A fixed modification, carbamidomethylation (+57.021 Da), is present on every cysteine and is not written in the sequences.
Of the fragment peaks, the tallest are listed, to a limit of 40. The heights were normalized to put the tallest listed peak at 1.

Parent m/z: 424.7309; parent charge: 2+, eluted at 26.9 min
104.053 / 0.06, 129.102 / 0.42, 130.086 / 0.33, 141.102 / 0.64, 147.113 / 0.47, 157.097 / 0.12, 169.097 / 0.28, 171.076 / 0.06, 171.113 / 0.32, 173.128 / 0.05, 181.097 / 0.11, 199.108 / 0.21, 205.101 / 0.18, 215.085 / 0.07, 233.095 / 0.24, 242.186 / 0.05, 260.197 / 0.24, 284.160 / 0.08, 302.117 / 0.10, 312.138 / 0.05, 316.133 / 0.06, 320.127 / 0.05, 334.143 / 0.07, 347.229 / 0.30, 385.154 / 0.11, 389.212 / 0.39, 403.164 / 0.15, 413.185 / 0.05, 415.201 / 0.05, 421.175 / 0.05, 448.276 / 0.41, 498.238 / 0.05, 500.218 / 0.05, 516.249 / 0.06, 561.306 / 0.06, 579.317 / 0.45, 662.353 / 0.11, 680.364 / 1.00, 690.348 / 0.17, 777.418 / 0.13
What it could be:
  APTMTSLK	99%
PTMs: none
Monoisotopic mass: 847.4473 Da
Precursor error: -0.1 ppm
Explained intensity: 86%
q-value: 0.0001
Species: Mus musculus
Marked peaks:
- y6, 680.364
- a2, 141.102
- y1, 147.113
- y5, 579.317
- y1-H2O, 129.102
- y4, 448.276
- y7^2, 389.212
- y1-NH3, 130.086
- int PT-CO, 171.113
- y3, 347.229
- b2, 169.097
- y2, 260.197
- int TM, 233.095
- int PT, 199.108
- int TM-CO, 205.101
- y7, 777.418
- int PT-H2O, 181.097
- y6-H2O, 662.353
- int MTS-H2O, 302.117
- int TMT, 334.143
- int TM-H2O, 215.085
- Imm-M, 104.053
- y5-H2O, 561.306
- int TMT-H2O, 316.133
- int TMTS, 421.175
- int MTS, 320.127
- y2-H2O, 242.186

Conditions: This sample is of Mus musculus origin. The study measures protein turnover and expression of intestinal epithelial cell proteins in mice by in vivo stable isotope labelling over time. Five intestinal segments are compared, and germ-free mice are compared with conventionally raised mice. The sample: fraction: SAX fraction pH 11. Proteolysis was carried out with trypsin. The fragmentation method was HCD.